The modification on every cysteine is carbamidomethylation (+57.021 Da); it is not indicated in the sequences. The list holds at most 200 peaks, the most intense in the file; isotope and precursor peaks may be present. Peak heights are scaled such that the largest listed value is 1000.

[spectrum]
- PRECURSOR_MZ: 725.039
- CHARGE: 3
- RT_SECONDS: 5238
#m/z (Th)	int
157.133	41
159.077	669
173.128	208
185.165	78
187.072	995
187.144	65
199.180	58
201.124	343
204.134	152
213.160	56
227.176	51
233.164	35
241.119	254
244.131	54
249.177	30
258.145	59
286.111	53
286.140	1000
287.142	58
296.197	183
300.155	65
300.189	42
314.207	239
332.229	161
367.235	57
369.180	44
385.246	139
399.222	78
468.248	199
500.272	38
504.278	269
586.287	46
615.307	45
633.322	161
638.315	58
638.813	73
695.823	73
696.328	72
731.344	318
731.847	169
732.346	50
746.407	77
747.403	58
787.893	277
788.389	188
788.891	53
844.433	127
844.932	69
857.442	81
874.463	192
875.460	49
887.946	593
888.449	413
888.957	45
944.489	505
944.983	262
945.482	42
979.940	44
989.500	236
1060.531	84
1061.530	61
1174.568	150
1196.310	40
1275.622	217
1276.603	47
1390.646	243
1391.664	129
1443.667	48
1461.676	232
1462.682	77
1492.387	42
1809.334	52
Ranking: {"DAVISLLADTNADQIEGDKGK": 0.99}
PTMs: none
Chemical formula: C91H153N25O36
Calculated monoisotopic mass: 2172.0910 Da
Intensity explained: 91%
Cleavages seen: 17 of 20
Order not shown by the fragments: D1-A2, G17-D18, G20-K21
What each peak is: y2 204.134, y3 332.229, y5 504.278, y6 633.322, y7 746.407, y8 874.463, y9 989.500, y10 1060.531, y11 1174.568, y12 1275.622, y12²⁺ 638.315, y13 1390.646, y13²⁺ 695.823, y14 1461.676, y14²⁺ 731.344, y15²⁺ 787.893, y16²⁺ 844.433, y17²⁺ 887.946, y18²⁺ 944.489, b2 187.072, b3 286.140, b4 399.222, y5-NH3²⁺ 244.131, y6-H2O 615.307, y8-NH3 857.442, y14-H2O 1443.667, b5-H2O 468.248, a2 159.077, a3 258.145, internal-IS-CO 173.128, internal-VI-CO 185.165, internal-LL-CO 199.180, internal-IS 201.124, internal-VI 213.160, internal-LL 227.176, internal-ISL-H2O 296.197, internal-LAD 300.155, internal-VIS 300.189, internal-ISL 314.207, internal-SLLA 385.246, b3 iso1 287.142, y12²⁺ iso1 638.813, y13²⁺ iso1 696.328, y14²⁺ iso1 731.847, y14²⁺ iso2 732.346, y7 iso1 747.403, y15²⁺ iso1 788.389, y15²⁺ iso2 788.891, y16²⁺ iso1 844.932, y8 iso1 875.460, y17²⁺ iso1 888.449, y17²⁺ iso2 888.957, y18²⁺ iso1 944.983, y18²⁺ iso2 945.482, y10 iso1 1061.530, y14 iso1 1462.682

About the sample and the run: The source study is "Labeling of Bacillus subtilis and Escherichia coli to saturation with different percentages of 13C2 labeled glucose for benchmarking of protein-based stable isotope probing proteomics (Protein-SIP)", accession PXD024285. Species in the dataset: Escherichia coli and Bacillus subtilis subsp. subtilis 6051-HGW. Sample conditions: strain: ATCC 6051; material: cells; medium: Bacillus minimal medium with glucose; treatment: glucose-2-13C labeling; dose: 0% 13C2 glucose (natural abundance). Digestion: trypsin. Note that the data were acquired on Q Exactive Plus with HCD fragmentation.